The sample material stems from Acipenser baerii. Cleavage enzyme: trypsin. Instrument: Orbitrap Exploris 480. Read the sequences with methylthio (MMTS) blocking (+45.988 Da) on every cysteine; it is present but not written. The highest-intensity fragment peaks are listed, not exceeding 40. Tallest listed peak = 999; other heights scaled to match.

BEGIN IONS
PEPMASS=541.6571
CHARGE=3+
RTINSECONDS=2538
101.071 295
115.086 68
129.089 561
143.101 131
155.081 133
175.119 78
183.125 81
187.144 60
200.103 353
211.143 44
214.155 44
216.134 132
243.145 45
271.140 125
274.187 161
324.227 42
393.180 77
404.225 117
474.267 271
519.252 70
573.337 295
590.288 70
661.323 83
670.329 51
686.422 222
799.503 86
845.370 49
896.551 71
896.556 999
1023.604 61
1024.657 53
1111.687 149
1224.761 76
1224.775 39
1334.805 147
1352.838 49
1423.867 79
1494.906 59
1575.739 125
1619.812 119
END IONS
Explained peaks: 175.119 is y1+, 274.187 is y2+, 474.267 is y4+, 573.337 is y5+, 686.422 is y6+, 799.503 is y7+, 896.556 is y8+, 1024.657 is y9+, 1111.687 is y10+, 1224.761 is y11+, 1352.838 is y12+, 1423.867 is y13+, 1494.906 is y14+, 200.103 is b3+, 271.140 is b4+, 1334.805 is y12-H2O+, 404.225 is b9-NH3++, 101.071 is a2+, 243.145 is a4+, 211.143 is int PL, 216.134 is int SK, 324.227 is int PLL
Candidates, best first:
1. GAAAQLSKPLLVAEVR	near certain
Formula: C72H127N21O21; Calculated mass: 1621.9515 Da; Precursor error: -1.3 ppm; Bonds covered: 13 of 15; Neutral mass: 1621.949 Da; Order not shown by the fragments: G1-A2, A13-E14